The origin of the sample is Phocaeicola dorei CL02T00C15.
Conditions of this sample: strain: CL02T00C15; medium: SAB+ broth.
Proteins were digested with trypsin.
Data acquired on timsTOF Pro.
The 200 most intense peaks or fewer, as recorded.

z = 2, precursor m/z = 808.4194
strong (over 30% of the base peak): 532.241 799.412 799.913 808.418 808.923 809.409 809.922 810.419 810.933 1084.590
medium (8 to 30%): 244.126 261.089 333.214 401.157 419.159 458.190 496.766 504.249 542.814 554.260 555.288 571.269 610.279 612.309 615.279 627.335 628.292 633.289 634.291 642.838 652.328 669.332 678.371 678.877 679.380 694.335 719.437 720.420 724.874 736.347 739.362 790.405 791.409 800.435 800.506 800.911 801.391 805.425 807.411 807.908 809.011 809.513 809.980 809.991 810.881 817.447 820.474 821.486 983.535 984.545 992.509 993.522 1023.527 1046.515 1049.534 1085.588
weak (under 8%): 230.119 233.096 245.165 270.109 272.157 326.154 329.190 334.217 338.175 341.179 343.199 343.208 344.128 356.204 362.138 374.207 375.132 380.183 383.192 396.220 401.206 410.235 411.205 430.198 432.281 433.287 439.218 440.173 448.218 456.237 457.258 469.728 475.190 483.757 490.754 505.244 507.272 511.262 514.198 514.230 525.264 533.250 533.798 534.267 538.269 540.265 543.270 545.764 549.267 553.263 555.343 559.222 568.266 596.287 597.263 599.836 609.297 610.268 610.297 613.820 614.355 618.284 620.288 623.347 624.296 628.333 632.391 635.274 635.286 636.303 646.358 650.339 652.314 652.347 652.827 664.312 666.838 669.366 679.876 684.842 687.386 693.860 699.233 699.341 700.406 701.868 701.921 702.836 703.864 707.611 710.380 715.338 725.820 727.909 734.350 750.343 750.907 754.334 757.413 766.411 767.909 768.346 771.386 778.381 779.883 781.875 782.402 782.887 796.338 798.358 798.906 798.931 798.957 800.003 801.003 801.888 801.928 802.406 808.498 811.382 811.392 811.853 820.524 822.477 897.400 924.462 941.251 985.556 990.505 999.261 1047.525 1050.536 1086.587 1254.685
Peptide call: METGLTYTSTVVVSK (confidence 0.99)
Modified residues: none
Theoretical neutral mass: 1614.8175 Da
Explained intensity: 32%
Precursor neutral mass: 1614.824 Da
Marked peaks:
mz,ion
233.10,a2
261.09,b2
272.16,TGL internal
333.21,y3
334.22,y3+i
344.13,b3-H2O
362.14,b3
419.16,b4
432.28,y4
483.76,y9-NH3²⁺
504.25,a5
514.23,b5-H2O
532.24,b5
533.80,y10-H2O²⁺
615.28,b6-H2O
632.39,y6
633.29,b6
634.29,b6+i
669.37,y13-H2O²⁺
678.37,y13²⁺
719.44,y7
799.41,precursor-H2O²⁺
799.91,precursor-H2O²⁺+i
808.42,precursor²⁺
808.92,precursor²⁺+i
820.47,y8
897.40,b8
983.54,y9
984.55,y9+i
985.56,y9+2i
1084.59,y10
1085.59,y10+i
1086.59,y10+2i
1254.69,y12